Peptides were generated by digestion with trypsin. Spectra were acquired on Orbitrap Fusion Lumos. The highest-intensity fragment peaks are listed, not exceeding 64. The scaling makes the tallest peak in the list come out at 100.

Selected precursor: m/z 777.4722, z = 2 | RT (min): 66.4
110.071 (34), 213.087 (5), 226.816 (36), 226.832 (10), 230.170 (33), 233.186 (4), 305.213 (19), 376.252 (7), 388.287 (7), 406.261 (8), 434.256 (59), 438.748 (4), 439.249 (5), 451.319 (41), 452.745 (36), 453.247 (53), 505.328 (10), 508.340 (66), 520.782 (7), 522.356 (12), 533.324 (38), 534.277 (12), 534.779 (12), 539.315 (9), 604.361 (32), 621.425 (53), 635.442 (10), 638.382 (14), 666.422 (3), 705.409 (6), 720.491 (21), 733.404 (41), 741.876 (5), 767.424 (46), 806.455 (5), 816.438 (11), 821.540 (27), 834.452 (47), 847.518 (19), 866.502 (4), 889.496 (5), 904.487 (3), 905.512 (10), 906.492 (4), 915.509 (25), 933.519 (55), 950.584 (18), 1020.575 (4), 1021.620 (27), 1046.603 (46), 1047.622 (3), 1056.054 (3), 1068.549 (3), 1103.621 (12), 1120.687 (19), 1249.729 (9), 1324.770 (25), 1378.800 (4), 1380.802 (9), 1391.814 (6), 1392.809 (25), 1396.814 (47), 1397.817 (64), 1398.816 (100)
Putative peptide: (tmtpro)-EVAETVLGK(tmtpro), probability 0.99
Calculated monoisotopic mass: 1552.9322 Da | Bond coverage: 8 of 8 | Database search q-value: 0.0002
Marked peaks:
whole tag: 305.213
a1: 406.261
b1: 434.256
y1: 451.319
a2: 505.328
y2: 508.340
b2: 533.324
b3: 604.361
y3: 621.425
a4: 705.409
y4: 720.491
b4: 733.404
a5: 806.455
b5-H2O: 816.438
y5: 821.540
b5: 834.452
b6-H2O: 915.509
b6: 933.519
y6: 950.584
y7: 1021.620
b7: 1046.603
b8: 1103.621
y8: 1120.687
Likely also present: (tmtpro)-AYVEHYIQGDPDLAK(tmtpro) [z=3] - y2 522.356, b2 539.315, y3 635.442, b3 638.382, b4 767.424, y5 847.518, b5 904.487